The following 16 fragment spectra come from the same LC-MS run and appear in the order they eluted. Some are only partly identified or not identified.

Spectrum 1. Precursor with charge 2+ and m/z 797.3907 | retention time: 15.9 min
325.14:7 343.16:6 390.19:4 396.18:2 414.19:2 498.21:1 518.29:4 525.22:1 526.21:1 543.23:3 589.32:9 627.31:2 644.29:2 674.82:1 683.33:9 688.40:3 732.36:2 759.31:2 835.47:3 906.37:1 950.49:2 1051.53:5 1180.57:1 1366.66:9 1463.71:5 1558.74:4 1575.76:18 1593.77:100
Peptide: EVNAETDFVAKNEK (0.99)
PTMs: none; Formula: C68H108N18O26; Calculated monoisotopic mass: 1592.7682 Da; Precursor error: -0.9 ppm; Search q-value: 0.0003; Peptide ends: one end was not made by the enzyme
Peak identities:
  325.14 b3-H2O
  343.16 b3
  390.19 y3
  396.18 b4-H2O
  414.19 b4
  518.29 y4
  525.22 b5-H2O
  526.21 b5-NH3
  543.23 b5
  589.32 y5
  644.29 b6
  674.82 y12-NH3^2
  683.33 y12^2
  688.40 y6
  759.31 b7
  835.47 y7
  906.37 b8
  950.49 y8
  1051.53 y9
  1180.57 y10
  1593.77 precursor

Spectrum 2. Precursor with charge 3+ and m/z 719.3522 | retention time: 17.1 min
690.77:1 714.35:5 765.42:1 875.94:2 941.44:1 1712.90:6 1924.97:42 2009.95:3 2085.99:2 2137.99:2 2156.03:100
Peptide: AC[+57.0215]PDNRPQMATVRPGVMQK (0.85)
PTMs: carbamidomethylation on C2; Formula: C88H150N30O27S3; Calculated monoisotopic mass: 2155.0449 Da; Precursor error: -4.7 ppm; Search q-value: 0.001; Peptide ends: one end was not made by the enzyme
Peak identities:
  941.44 b17^2
  1712.90 y15
  1924.97 y17
  2009.95 b18
  2156.03 precursor

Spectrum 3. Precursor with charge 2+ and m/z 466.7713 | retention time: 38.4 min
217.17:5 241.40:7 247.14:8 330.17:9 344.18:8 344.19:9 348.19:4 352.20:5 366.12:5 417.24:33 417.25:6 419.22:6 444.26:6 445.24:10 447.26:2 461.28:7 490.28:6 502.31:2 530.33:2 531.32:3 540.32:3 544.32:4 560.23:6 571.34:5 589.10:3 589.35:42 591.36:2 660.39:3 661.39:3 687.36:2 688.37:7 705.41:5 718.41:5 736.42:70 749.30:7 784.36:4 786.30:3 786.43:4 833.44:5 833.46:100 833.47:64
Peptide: unknown

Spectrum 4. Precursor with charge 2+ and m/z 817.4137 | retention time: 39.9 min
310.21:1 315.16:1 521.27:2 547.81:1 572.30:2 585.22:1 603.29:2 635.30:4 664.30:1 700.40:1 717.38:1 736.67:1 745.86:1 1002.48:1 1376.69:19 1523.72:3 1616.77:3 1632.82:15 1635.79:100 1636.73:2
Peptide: GTVPVYDSVIHYQR (0.50)
Peak identities:
  603.29 y4
  1376.69 y11

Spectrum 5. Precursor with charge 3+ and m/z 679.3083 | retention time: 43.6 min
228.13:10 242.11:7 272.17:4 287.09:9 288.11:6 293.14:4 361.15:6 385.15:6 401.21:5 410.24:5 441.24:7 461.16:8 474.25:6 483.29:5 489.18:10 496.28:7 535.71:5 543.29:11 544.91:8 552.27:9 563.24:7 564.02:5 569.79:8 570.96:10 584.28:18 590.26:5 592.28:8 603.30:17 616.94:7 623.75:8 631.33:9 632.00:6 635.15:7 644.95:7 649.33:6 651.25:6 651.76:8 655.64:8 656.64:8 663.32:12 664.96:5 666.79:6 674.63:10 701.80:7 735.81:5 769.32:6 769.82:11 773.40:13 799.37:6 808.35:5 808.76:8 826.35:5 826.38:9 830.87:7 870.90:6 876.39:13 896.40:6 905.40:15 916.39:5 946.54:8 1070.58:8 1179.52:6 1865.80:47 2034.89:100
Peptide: AVGGTINEDDHMFGLTC[+57.0215]AK (0.75)
Peak identities:
  228.13 b3
  361.15 y3-NH3
  590.26 y10^2
  631.33 y6-H2O
  649.33 y6
  769.32 y13^2
  769.82 y13^2+i
  876.39 y15^2
  896.40 y16-NH3^2
  1179.52 y10
  1865.80 y17

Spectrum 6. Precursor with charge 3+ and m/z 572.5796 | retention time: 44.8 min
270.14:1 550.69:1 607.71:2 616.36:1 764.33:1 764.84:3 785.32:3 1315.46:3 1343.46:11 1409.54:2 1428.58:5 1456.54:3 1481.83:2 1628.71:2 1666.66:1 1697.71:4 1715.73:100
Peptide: STVTWENEDNEILK and a calcium ion in place of two protons (+37.947 Da), position not fixed by the fragments (0.40)
Peak identities:
  270.14 b3-H2O
  616.36 y5
  764.33 y12^2
  1315.46 a11
  1343.46 b11
  1428.58 y11
  1456.54 b12
  1628.71 y13
  1715.73 precursor

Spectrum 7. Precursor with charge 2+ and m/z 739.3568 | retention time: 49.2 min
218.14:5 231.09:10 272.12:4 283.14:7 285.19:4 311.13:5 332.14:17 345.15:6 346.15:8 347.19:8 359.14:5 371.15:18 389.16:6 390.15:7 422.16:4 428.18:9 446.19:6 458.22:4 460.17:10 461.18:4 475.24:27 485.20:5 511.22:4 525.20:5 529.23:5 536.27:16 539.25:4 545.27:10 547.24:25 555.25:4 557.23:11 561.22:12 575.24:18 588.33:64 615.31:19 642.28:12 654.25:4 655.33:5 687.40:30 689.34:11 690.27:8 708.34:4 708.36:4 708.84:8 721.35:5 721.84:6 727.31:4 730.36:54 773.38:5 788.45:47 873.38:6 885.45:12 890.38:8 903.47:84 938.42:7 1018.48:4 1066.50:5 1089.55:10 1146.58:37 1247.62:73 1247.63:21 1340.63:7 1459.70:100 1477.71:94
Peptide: TETGWDTVLQEAK (0.99)
PTMs: none; Formula: C64H100N16O24; Calculated monoisotopic mass: 1476.7096 Da; Precursor error: -7.2 ppm; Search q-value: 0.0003; Peptide ends: one end was not made by the enzyme
Peak identities:
  218.14 y2
  231.09 b2
  332.14 b3
  345.15 internal-TGW
  347.19 y3
  371.15 b4-H2O
  389.16 b4
  458.22 y4-NH3
  475.24 y4
  536.27 y9-H2O^2
  545.27 y9^2
  547.24 a5
  557.23 b5-H2O
  575.24 b5
  588.33 y5
  615.31 y11-H2O^2
  687.40 y6
  690.27 b6
  730.36 precursor-H2O^2
  788.45 y7
  885.45 y8-H2O
  890.38 b8
  903.47 y8
  1089.55 y9
  1146.58 y10
  1247.63 y11
  1477.71 precursor

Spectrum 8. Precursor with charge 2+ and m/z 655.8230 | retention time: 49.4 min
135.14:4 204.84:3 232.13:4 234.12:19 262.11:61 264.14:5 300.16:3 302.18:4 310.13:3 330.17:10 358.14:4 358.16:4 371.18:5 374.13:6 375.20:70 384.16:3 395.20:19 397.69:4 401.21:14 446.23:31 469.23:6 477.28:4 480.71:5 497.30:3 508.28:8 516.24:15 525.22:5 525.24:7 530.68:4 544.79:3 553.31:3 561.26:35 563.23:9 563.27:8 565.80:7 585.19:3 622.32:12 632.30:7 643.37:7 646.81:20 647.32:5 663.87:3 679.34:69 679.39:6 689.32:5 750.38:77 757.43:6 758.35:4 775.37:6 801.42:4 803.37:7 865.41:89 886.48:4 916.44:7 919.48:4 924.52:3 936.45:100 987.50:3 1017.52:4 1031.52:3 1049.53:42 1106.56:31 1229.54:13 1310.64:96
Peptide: [+57.0215]-FGLADAGNIYGR (0.90)
PTMs: carbamidomethylation on the N-terminus; Formula: C58H87N17O18; Calculated monoisotopic mass: 1309.6415 Da; Precursor error: -7.7 ppm; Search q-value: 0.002
Peak identities:
  232.13 y2
  234.12 a2
  262.11 b2
  375.20 b3
  395.20 y3
  446.23 b4
  508.28 y4
  544.79 y11-H2O^2
  561.26 b5
  622.32 y5
  632.30 b6
  646.81 precursor-H2O^2
  647.32 precursor-NH3^2
  679.34 y6
  689.32 b7
  750.38 y7
  803.37 b8
  865.41 y8
  916.44 b9
  936.45 y9
  1031.52 y10-H2O
  1049.53 y10
  1106.56 y11
  1310.64 precursor

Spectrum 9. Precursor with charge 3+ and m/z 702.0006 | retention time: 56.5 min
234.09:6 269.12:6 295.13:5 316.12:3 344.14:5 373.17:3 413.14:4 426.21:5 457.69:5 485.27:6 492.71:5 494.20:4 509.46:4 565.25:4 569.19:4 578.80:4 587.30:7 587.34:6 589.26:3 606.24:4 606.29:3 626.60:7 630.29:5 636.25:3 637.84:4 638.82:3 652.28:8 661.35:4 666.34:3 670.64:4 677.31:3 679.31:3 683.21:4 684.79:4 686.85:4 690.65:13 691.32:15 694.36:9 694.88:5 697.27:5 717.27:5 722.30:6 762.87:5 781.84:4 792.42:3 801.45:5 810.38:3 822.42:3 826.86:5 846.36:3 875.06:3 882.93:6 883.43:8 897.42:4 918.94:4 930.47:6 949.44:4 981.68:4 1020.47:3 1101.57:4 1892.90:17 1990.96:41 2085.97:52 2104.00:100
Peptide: no confident match

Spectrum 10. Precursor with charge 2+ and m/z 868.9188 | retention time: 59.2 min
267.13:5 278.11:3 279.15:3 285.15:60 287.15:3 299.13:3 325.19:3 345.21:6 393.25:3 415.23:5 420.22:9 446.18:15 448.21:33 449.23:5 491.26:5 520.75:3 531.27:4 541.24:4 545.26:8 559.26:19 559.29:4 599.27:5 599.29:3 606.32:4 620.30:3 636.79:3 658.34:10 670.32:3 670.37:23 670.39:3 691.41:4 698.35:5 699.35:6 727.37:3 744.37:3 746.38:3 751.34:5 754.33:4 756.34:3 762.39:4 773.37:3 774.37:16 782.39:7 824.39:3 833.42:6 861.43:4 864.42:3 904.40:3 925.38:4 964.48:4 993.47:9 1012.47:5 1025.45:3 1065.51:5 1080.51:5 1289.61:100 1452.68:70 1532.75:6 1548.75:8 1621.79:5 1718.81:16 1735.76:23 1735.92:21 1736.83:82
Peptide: STQELVDMYPDLTPK (0.90)
PTMs: none; Formula: C76H121N17O27S; Calculated monoisotopic mass: 1735.8339 Da; Precursor error: -6.2 ppm; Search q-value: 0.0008; Peptide ends: one end was not made by the enzyme
Peak identities:
  299.13 b3-H2O
  345.21 y3
  446.18 b4
  531.27 a5
  559.26 b5
  658.34 b6
  670.37 y6
  756.34 b7-NH3
  773.37 b7
  833.42 y7
  904.40 b8
  964.48 y8
  1548.75 y13
  1736.83 precursor

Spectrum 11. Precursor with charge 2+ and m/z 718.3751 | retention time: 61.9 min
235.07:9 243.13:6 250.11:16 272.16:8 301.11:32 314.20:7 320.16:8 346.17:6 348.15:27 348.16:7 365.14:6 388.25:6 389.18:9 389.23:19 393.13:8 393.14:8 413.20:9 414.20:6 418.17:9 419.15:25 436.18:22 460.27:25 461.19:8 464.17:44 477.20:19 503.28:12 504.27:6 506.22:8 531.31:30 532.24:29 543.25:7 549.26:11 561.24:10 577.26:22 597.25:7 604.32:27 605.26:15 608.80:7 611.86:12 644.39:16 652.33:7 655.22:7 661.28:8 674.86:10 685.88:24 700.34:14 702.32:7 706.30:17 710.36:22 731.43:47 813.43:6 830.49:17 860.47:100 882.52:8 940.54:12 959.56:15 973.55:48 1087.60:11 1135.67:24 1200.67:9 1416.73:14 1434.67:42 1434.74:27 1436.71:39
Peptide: SM[+15.9949]LEQILTDIQK selected as M+1 (0.99)
PTMs: oxidation on M2; Formula: C61H107N15O22S; Calculated monoisotopic mass: 1433.7436 Da; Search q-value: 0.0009
Peak identities:
  235.07 b2
  320.16 a3
  388.25 y3
  413.20 b4-CH4SO
  477.20 b4
  503.28 y4
  604.32 y5
  605.26 b5
  685.88 precursor-CH4SO^2
  830.49 y7
  940.54 y8-H2O
  1087.60 y9
  1200.67 y10
  1434.74 precursor

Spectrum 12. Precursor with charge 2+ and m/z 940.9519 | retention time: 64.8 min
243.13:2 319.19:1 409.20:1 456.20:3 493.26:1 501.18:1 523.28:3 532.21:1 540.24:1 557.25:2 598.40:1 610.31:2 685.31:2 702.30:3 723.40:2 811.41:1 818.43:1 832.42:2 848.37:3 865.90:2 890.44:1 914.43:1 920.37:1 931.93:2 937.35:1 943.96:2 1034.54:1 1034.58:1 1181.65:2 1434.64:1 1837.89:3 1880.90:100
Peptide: TPEQTQYYFLSGFTAK (0.90)
PTMs: none; Formula: C88H125N19O27; Calculated monoisotopic mass: 1879.8992 Da; Precursor error: -5.3 ppm; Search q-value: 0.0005; Peptide ends: one end was not made by the enzyme
Peak identities:
  319.19 y3
  456.20 b4
  523.28 y5
  557.25 b5
  610.31 y6
  685.31 b6
  723.40 y7
  848.37 b7
  890.44 y15^2
  931.93 precursor-H2O^2
  1880.90 precursor

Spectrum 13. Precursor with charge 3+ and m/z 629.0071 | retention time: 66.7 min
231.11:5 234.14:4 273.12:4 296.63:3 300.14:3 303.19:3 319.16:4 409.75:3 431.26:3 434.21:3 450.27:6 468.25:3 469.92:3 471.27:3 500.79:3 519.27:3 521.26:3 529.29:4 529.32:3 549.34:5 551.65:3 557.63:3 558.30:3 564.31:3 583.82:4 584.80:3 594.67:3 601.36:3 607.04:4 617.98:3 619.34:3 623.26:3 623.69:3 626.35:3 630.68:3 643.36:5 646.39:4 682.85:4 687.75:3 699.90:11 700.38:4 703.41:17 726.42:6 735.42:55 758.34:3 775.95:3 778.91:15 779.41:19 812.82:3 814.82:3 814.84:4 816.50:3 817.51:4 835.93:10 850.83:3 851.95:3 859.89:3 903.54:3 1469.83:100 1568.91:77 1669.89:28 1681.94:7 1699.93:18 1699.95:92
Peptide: TLIGFDAHIDTVGIGNIK selected as M+1 (0.60)
Peak identities:
  431.26 y4
  583.82 y11^2
  601.36 y6
  619.34 y12^2
  778.91 y15^2
  779.41 y15^2+i
  1669.89 y16

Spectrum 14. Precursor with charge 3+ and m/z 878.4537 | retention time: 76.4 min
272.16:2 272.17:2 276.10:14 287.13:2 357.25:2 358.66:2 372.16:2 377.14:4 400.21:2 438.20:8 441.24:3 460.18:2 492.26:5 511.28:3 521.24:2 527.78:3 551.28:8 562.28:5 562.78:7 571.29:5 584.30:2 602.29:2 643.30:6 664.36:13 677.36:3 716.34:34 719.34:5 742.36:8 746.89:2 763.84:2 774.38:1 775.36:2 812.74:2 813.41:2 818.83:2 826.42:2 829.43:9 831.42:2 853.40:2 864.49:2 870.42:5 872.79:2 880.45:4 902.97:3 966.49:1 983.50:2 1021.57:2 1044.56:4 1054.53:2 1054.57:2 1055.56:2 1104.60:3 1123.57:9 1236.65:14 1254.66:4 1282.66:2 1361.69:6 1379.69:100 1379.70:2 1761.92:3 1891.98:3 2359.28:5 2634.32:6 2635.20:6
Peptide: SAQLGDAVQLASLPPAGDILPNKTPC[+57.0215] (0.90)
PTMs: carbamidomethylation on C26; Formula: C114H189N31O38S; Calculated monoisotopic mass: 2632.3531 Da; Precursor error: -5.2 ppm; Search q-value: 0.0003; Peptide ends: one end was not made by the enzyme
Peak identities:
  272.16 internal-LAS
  276.10 y2
  358.66 y6^2
  377.14 y3
  400.21 b4
  438.20 internal-PPAGD
  441.24 internal-PNKT
  551.28 internal-PPAGDI
  584.30 y11-H2O^2
  643.30 b7
  716.34 y6
  742.36 b8
  746.89 y14^2
  829.43 y7
  853.40 b9-NH3
  870.42 b9
  872.79 precursor-NH3^3
  966.49 b10-NH3
  983.50 b10
  1054.57 b11
  1055.56 b11+i
  1123.57 b12-H2O
  1236.65 b13-H2O
  1254.66 b13
  1282.66 y12
  1361.69 y13-H2O
  1379.70 y13
  1891.98 y18

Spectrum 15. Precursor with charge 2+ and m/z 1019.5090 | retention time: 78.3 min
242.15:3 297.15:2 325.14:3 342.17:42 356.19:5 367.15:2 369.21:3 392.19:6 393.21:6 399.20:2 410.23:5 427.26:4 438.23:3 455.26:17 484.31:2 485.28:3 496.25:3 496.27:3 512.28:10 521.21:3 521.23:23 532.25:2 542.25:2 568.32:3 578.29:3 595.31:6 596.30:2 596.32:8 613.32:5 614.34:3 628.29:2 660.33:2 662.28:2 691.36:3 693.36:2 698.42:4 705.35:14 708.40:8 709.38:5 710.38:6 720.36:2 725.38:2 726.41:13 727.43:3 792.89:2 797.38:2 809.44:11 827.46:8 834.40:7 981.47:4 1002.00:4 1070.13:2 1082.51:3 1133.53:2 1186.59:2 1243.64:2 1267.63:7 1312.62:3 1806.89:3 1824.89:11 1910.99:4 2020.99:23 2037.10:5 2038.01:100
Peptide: VNQIGTLTETFDAIEM[+57.0215]AK (0.45); else VNQIGTLTETFDAIE[+57.0215]MAK (0.15); else VNQIGTLTETFD[+57.0215]AIEMAK (0.10)
Peak identities for the leading candidate:
  356.19 internal-NQI
  427.26 a4
  438.23 b4-NH3
  455.26 b4
  512.28 b5
  595.31 b6-H2O
  596.30 b6-NH3
  698.42 a7
  708.40 b7-H2O
  709.38 b7-NH3
  726.41 b7
  809.44 b8-H2O
  827.46 b8
  834.40 y7
  981.47 y8
  1082.51 y9
  1186.59 b11-H2O
  1806.89 y16-H2O
  1824.89 y16
  2038.01 precursor

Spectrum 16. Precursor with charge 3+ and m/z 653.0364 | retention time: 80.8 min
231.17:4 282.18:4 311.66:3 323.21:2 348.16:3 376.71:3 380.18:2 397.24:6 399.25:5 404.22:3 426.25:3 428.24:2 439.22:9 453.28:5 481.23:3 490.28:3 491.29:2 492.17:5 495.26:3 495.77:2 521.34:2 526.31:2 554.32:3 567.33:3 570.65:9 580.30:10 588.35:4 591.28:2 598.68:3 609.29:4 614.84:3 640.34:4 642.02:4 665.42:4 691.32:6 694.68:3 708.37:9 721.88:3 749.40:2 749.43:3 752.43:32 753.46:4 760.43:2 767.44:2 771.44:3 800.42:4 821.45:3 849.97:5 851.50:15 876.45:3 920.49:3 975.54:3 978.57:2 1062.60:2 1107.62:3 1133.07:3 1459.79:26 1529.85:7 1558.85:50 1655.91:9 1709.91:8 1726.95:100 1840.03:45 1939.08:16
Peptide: DALKPNLVQTLEHVPAIV (0.98)
PTMs: none; Formula: C89H149N23O26; Calculated monoisotopic mass: 1956.1044 Da; Precursor error: -8.7 ppm; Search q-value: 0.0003; Peptide ends: one end was not made by the enzyme
Peak identities:
  231.17 y2
  376.71 b7^2
  399.25 y4
  426.25 b8^2
  490.28 b9^2
  588.35 b11-H2O^2
  721.88 b13-NH3^2
  752.43 b7
  851.50 b8
  978.57 y9
  1062.60 b10-H2O
  1459.79 b13
  1529.85 y14
  1558.85 b14
  1655.91 b15
  1709.91 b16-NH3
  1726.95 b16
  1840.03 b17

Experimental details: The proteins underwent trypsin digestion.